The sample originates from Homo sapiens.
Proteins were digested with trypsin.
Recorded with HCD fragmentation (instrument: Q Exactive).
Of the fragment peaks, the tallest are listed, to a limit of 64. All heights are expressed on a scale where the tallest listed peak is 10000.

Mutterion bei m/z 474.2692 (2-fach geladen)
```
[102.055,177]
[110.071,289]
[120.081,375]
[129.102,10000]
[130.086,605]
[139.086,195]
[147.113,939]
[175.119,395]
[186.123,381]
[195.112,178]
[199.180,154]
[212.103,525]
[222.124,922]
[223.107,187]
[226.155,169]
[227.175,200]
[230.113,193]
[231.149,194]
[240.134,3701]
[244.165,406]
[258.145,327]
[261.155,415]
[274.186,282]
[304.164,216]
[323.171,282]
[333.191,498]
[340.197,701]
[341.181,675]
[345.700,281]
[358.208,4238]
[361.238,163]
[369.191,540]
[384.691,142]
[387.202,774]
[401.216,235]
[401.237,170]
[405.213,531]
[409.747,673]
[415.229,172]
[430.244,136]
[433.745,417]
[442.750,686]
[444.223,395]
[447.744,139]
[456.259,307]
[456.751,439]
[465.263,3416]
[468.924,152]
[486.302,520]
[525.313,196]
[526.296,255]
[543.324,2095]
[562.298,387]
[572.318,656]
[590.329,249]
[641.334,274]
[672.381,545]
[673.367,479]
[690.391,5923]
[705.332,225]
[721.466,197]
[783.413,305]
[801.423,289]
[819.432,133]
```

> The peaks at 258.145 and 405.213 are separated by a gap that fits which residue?
With a residue mass of 147.068, phenylalanine (F) matches the gap of 147.068.

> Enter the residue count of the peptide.
The peptide has 8 residues.

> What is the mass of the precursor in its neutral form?
It is 946.524 Da, since (m/z − 1.00728) × 2 gives that value.

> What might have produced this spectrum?
* EKFGKPNK	99%

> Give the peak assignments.
102.055 (a1), 120.081 (immonium F), 129.102 (y1-H2O), 130.086 (y1-NH3), 147.113 (y1), 186.123 (internal-GK), 212.103 (internal-PN), 223.107 (b4-NH3^2), 226.155 (internal-KP), 240.134 (b2-H2O), 258.145 (b2), 261.155 (y2), 333.191 (internal-KFG), 340.197 (y3-H2O), 341.181 (y3-NH3), 345.700 (y6^2), 358.208 (y3), 387.202 (b3-H2O), 401.216 (b7^2), 401.237 (y7-NH3^2), 405.213 (b3), 409.747 (y7^2), 430.244 (internal-FGKP), 444.223 (b4-H2O), 465.263 (p-H2O^2), 486.302 (y4), 526.296 (y5-NH3), 543.324 (y5), 572.318 (b5-H2O), 590.329 (b5), 673.367 (y6-NH3), 690.391 (y6), 783.413 (b7-H2O), 801.423 (b7)

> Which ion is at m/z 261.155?
What appears at m/z 261.155 is y2, namely the last 2 residues (NK), charge 1+.

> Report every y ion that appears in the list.
y1, y2, y3, y4, y5, y6 and y7.

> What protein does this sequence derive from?
Hepatoma-derived growth factor (HDGF, P51858), residues 71 to 78 (other genes whose proteins hold it: 1).

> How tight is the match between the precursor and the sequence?
Calculated m/z: 474.2691; error: +0.2 ppm.